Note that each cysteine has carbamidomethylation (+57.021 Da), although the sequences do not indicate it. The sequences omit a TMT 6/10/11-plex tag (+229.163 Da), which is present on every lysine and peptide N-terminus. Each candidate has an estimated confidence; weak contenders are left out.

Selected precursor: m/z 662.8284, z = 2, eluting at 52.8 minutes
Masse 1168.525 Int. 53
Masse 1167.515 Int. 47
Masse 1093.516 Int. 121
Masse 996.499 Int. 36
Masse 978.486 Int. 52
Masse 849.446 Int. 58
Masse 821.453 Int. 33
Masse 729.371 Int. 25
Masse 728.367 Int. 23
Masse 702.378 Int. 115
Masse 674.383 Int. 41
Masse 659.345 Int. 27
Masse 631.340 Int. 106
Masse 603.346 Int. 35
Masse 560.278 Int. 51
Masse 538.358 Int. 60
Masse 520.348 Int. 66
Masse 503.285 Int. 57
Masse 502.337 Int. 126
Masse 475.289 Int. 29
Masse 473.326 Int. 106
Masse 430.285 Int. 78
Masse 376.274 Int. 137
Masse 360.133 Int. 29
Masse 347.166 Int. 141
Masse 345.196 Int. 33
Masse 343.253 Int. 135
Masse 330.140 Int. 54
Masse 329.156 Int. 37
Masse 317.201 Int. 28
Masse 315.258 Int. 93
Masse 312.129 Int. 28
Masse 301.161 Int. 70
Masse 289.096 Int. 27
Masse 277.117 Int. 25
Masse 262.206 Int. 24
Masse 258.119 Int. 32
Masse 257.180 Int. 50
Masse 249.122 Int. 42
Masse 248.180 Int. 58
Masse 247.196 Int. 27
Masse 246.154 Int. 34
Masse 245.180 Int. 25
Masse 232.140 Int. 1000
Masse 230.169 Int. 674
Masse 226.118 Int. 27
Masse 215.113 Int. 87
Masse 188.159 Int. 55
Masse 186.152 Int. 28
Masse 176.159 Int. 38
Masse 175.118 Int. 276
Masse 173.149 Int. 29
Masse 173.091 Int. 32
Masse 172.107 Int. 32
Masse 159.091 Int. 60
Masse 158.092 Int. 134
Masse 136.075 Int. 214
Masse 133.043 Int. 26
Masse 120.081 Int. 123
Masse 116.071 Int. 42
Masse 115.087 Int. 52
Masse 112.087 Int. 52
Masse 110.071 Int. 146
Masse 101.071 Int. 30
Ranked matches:
  LCQAFEN[Deamidated]GR (prob. 0.99)
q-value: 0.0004
Taxon: Mus musculus
Residues whose order the peaks leave open: none
Assignments:
101.071 immonium Q
112.087 immonium R-17
120.081 immonium F
133.043 immonium C(cam)
158.092 y1-17
175.118 y1
215.113 y2-17
230.169 cleaved tag
232.140 y2
249.122 internal-FE-28
277.117 internal-FE
289.096 internal-CQ
315.258 a1
329.156 y3-18
330.140 y3-17
343.253 b1
347.166 y3
360.133 internal-CQA
475.289 a2
503.285 b2
603.346 a3
631.340 b3
674.383 a4
702.378 b4
821.453 a5
849.446 b5
978.486 b6
1093.516 b7

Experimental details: Organism(s): Mus musculus. The sample: material: CD4+ T cell blasts; extract: streptavidin affinity purification; mixed: p110δ-AviTag vs control pull-down, unstimulated vs TCR-stimulated. For digestion, trypsin was used. Recorded with HCD fragmentation (instrument: Q Exactive Plus).